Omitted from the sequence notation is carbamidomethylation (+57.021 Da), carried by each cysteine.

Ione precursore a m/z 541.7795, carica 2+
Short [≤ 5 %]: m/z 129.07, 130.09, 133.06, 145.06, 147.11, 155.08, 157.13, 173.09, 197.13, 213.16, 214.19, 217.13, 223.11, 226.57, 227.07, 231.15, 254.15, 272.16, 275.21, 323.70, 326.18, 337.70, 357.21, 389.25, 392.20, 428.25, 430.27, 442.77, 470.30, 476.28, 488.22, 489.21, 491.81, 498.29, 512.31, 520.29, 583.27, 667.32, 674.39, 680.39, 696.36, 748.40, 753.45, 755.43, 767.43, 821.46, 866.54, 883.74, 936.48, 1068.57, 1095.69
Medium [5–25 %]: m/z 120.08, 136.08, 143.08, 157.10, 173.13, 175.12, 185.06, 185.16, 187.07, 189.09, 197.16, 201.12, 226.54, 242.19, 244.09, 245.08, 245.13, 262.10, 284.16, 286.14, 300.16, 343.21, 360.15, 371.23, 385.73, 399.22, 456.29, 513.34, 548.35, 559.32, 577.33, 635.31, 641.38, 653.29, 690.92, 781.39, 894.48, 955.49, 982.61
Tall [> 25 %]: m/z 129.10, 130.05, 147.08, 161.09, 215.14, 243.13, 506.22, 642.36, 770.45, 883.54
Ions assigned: 147.08 (y1 +Q), 262.10 (y2 +D), 506.22 (y4 +PF), 653.29 (y5 +F), 781.39 (y6 +K), 894.48 (y7 +I), 189.09 (b2 +TS), 430.27 (b4 +IK), 577.33 (b5 +F), 674.39 (b6 +P), 337.70 (b6++), 821.46 (b7 +F), 936.48 (b8 +D), 129.07 (y1-H2O), 130.05 (y1-NH3), 244.09 (y2-H2O), 245.08 (y2-NH3), 488.22 (y4-H2O), 284.16 (b3-H2O), 559.32 (b5-H2O), 161.09 (a2), 360.15 (internal PFD), 389.25 (internal IKF), 392.20 (internal FPF), 476.28 (internal SIKF), 520.29 (internal KFPF), 120.08 (immonium F)
Peptide call: TSIKFPFDQ [almost certain, 99%]
Modifications: none | Monoisotopic mass: 1081.5444 Da | Precursor error: +0.0 ppm | Explained intensity: 32% | Protein: ABC-type dipeptide transport system, periplasmic component (Ferpe_1462, H9UDD8) | Residues: 577-585 | Order not fixed by the main ion series: T1-S2

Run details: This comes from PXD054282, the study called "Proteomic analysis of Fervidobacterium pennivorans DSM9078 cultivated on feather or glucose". The specimen is from Fervidobacterium pennivorans DSM 9078. Protein digestion was performed with trypsin. Run on Orbitrap Exploris 480.